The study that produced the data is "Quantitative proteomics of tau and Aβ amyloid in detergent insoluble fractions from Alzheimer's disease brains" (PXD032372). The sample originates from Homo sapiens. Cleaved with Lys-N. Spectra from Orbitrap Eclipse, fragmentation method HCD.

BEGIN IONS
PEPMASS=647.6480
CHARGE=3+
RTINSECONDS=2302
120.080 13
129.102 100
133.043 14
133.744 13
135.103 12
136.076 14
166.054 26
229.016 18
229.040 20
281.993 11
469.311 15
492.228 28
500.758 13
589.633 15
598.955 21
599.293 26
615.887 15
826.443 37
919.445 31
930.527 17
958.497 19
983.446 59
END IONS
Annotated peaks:
- imm. F, 120.080
- imm. C(cam), 133.043
- y1, 166.054
- y8^2, 492.228
- b10-18^2, 599.293
- y8-64, 919.445
- b8, 958.497
- y8, 983.446
Match: KVRDTTQEPC[Carbamidomethyl]GRLSFM[Oxidation] (prob. 0.60) / something else (prob. 0.40)
Measured neutral mass: 1939.922 Da